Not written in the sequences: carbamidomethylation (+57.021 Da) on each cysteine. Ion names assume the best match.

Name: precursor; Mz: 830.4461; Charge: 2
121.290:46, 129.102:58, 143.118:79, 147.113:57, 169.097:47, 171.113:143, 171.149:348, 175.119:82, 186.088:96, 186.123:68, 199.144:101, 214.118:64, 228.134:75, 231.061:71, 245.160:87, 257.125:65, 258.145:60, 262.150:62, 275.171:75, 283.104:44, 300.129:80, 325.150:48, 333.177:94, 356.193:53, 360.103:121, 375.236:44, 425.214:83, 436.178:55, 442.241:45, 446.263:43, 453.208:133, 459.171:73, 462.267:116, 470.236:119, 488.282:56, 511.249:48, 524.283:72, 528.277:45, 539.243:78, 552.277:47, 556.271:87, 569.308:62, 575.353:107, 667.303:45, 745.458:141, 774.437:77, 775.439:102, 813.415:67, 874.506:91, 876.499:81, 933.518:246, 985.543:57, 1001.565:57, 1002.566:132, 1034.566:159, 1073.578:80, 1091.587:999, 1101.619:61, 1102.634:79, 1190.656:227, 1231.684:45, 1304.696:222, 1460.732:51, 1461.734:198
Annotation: 1091.587 (y(11)); 933.518 (y(9)); 1190.656 (y(12)); 1304.696 (y(13)); 1034.566 (y(10)); 171.113 (b(2)); 745.458 (y(7)); 453.208 (b(5)-NH3); 470.236 (b(5)); 462.267 (y(4)); 575.353 (y(5)); 186.088 (internal GQ); 175.119 (y(1)); 876.499 (y(8)); 300.129 (internal GQN); 1073.578 (y(11)-H2O); 143.118 (a(2)); 228.134 (b(3)); 186.123 (internal NV-CO); 257.125 (internal AGQ); 214.118 (internal NV); 262.150 (y(2)); 569.308 (b(6)); 258.145 (internal VGT); 356.193 (b(4)); 552.277 (b(6)-NH3); 442.241 (a(5)); 375.236 (y(3))
First choice: VAGQNVGTGMGILSLSR [almost certain, 99%]
Elemental formula: C69H122N22O23S
Monoisotopic mass: 1658.8774 Da
Bonds covered: 14 of 16
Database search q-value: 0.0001

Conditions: Sample details: organism: Metallosphaera javensis; material: whole cells; treatment: none (host monoculture). Digestion was done with trypsin. Run on Orbitrap Exploris 480, fragmented with HCD.